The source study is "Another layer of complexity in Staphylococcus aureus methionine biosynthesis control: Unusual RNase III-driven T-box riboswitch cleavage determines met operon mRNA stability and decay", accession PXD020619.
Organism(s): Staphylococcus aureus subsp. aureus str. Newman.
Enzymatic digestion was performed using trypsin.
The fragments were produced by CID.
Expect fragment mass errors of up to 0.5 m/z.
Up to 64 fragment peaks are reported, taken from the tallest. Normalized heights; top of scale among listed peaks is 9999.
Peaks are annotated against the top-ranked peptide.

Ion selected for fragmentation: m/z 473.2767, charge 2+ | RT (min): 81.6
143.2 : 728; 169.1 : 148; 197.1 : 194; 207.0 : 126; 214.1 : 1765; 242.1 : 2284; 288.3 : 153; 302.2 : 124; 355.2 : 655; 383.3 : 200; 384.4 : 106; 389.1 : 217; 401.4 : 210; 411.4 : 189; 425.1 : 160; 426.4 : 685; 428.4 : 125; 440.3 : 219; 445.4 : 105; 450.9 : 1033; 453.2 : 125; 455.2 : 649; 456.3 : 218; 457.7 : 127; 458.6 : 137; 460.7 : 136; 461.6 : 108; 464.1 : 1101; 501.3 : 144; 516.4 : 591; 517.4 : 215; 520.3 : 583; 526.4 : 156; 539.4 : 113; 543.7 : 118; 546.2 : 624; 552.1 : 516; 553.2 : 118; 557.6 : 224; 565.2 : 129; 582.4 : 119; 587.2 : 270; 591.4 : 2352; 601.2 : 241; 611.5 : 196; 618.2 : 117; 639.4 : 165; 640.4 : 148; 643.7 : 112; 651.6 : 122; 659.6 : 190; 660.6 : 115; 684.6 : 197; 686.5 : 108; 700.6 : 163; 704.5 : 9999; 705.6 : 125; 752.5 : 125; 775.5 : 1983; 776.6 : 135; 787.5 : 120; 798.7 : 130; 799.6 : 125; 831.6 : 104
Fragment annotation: y4 at 520.3 | y5 at 591.4 | y6 at 704.5 | y7 at 775.5 | b2 at 242.1 | b3 at 355.2 | b4 at 426.4 | b5 at 557.6 | a1 at 143.2 | a2 at 214.1 | p-H2O++ at 464.1 | y6 isotope at 705.6 | y7 isotope at 776.6
Proposed peptide: [Carbamidomethyl]-IALAMIEK - 80%